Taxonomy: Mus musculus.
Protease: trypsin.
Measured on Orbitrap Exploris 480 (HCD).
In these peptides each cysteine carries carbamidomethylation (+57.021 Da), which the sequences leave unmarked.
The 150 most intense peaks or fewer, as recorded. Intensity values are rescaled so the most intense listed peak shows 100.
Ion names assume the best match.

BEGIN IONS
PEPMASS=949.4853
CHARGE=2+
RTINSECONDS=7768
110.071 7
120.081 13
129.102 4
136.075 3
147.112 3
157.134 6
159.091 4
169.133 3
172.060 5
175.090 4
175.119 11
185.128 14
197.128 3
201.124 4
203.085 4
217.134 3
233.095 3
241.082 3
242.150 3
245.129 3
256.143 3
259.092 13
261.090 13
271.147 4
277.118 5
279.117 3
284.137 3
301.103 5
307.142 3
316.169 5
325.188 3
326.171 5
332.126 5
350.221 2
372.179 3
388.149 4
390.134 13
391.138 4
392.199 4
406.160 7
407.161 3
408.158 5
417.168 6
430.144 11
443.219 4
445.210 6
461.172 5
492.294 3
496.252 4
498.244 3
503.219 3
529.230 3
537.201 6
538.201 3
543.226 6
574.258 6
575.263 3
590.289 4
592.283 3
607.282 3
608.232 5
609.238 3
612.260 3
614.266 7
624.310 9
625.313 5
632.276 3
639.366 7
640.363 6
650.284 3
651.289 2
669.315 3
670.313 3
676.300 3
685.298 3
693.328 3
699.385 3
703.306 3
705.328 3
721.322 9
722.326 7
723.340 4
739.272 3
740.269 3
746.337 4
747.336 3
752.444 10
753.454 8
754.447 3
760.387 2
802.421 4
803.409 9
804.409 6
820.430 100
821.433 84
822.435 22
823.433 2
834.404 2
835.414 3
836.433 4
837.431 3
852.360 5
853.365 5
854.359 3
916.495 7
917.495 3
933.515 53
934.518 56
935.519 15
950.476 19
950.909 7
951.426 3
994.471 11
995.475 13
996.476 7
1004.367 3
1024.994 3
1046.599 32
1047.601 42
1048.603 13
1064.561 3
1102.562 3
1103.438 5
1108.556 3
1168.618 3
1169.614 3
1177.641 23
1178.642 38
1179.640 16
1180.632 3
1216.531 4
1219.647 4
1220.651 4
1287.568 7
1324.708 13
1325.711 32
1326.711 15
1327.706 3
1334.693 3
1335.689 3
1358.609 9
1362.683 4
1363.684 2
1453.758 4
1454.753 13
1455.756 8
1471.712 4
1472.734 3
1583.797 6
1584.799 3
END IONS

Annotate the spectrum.
120.081 imm. F
157.134 a2
175.119 y1
185.128 b2
316.169 b3
325.188 PVGA internal
332.126 AMQ[+0.9840] internal
388.149 Q[+0.9840]EF-18 internal
390.134 MQ[+0.9840]E internal
391.138 MQ[+0.9840]E internal 13C
392.199 FMI internal
406.160 Q[+0.9840]EF internal
407.161 Q[+0.9840]EF internal 13C
408.158 EFM internal
445.210 b4
461.172 AMQ[+0.9840]E internal
496.252 y4
537.201 MQ[+0.9840]EF internal
538.201 MQ[+0.9840]EF internal 13C
574.258 b5
575.263 b5 13C
607.282 y6-17
624.310 y6
625.313 y6 13C
693.328 a6
703.306 b6-18
721.322 b6
722.326 b6 13C
802.421 y8-18
803.409 y8-17
804.409 y8-17 13C
820.430 y8
821.433 y8 13C
822.435 y8 13C2
823.433 y8 13C3
852.360 b7
853.365 b7 13C
916.495 y9-17
917.495 y9-17 13C
933.515 y9
934.518 y9 13C
935.519 y9 13C2
1046.599 y10
1177.641 y11
1324.708 y12
1453.758 y13

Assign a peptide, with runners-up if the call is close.
LAMQ[+0.9840]EFMILPVGASSFR (0.99)

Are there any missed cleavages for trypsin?
There are none.

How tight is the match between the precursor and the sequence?
Against the calculated m/z of 949.4812, the error is +4.4 ppm.

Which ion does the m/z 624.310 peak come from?
m/z 624.310 corresponds to y6, i.e. the last 6 residues (GASSFR), charge 1+.

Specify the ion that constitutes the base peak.
The peak at m/z 820.430 comes from y8, that is, the last 8 residues (PVGASSFR), charge 1+.